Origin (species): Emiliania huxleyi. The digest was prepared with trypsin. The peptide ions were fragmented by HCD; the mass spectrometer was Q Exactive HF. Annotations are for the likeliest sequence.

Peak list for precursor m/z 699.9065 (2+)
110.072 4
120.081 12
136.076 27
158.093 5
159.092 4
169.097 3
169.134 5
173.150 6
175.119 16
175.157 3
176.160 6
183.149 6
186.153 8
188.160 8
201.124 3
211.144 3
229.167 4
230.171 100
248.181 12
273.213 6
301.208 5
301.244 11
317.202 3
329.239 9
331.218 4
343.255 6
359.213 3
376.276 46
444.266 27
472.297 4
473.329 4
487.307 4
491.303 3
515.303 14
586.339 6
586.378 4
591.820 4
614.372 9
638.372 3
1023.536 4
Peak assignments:
y1	376.28
y2	491.30
y3	638.37
b1	329.24
b2	444.27
b3	515.30
b4	614.37
b7	1023.54
a1	301.24
a3	487.31
a4	586.38
imm(F)	120.08
tag ion	230.17
Leading candidate: [TMT6plex]-VDAVFFDK[TMT6plex]
Match probability: 0.99
Molecular formula: C61[13C]8H105N11[15N]2O17
Monoisotopic mass: 1397.7960 Da
Intensity explained: 60%
Backbone bonds with an ion: 7 of 7
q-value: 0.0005
Protein: HMG box domain-containing protein (EMIHUDRAFT_462143, R1G121)
Neutral mass: 1397.798 Da
Residues whose order the peaks leave open: none